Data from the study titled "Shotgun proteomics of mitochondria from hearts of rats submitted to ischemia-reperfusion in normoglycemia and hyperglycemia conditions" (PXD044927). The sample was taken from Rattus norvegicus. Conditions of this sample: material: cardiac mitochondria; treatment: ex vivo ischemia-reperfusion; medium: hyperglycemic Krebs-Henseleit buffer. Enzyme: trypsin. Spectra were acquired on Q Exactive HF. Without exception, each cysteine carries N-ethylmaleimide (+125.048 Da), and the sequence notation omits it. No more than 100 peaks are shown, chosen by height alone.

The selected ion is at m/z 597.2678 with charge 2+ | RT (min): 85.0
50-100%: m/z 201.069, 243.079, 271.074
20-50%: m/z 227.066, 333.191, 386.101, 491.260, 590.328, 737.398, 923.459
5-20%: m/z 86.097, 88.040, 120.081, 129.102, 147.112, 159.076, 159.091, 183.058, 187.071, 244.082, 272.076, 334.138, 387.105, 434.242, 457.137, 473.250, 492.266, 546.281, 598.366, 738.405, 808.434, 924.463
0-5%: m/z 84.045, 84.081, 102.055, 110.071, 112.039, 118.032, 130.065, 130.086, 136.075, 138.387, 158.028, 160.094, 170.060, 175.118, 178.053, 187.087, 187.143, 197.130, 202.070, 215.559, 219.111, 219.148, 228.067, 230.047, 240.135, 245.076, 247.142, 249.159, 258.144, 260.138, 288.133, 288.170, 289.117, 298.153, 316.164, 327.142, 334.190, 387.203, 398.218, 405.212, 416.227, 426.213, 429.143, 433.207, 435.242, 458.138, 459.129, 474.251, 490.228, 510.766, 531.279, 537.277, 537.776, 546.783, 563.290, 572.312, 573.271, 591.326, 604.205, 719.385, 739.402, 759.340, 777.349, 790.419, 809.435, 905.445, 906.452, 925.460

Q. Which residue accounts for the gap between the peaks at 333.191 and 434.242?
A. Observed 101.051, residue mass 101.048, matched to threonine (T).

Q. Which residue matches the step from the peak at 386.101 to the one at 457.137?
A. Gap: 71.036 | Match: alanine (A) | Residue mass: 71.037

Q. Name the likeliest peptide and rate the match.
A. [+42.0106]-CDAFVGTWK
P(correct): 99%

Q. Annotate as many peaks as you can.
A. 84.081 -> imm K-NH3; 88.040 -> imm D; 120.081 -> imm F; 129.102 -> y1-H2O; 130.086 -> y1-NH3; 147.112 -> y1; 159.076 -> internal GT; 159.091 -> imm W; 160.094 -> imm W 13C; 187.071 -> internal DA; 219.111 -> internal AF; 219.148 -> internal FV-CO; 240.135 -> internal VGT-H2O; 243.079 -> a1; 244.082 -> a1 13C; 247.142 -> internal FV; 258.144 -> internal VGT; 260.138 -> internal TW-CO; 271.074 -> b1; 272.076 -> b1 13C; 288.133 -> internal TW; 316.164 -> y2-NH3; 333.191 -> y2; 334.138 -> internal DAF; 386.101 -> b2; 387.105 -> b2 13C; 405.212 -> internal FVGT; 416.227 -> y3-H2O; 429.143 -> a3; 433.207 -> internal DAFV; 434.242 -> y3; 435.242 -> y3 13C; 457.137 -> b3; 458.138 -> b3 13C; 473.250 -> y4-H2O; 474.251 -> y4-H2O 13C; 491.260 -> y4; 492.266 -> y4 13C; 572.312 -> y5-H2O; 590.328 -> y5; 591.326 -> y5 13C; 604.205 -> b4; 719.385 -> y6-H2O; 737.398 -> y6; 738.405 -> y6 13C; 739.402 -> y6 13C2; 790.419 -> y7-H2O; 808.434 -> y7; 809.435 -> y7 13C; 905.445 -> y8-H2O; 906.452 -> y8-H2O 13C; 923.459 -> y8; 924.463 -> y8 13C; 925.460 -> y8 13C2

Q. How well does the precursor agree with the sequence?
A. m/z (calc) = 597.2684; error = -1.0 ppm.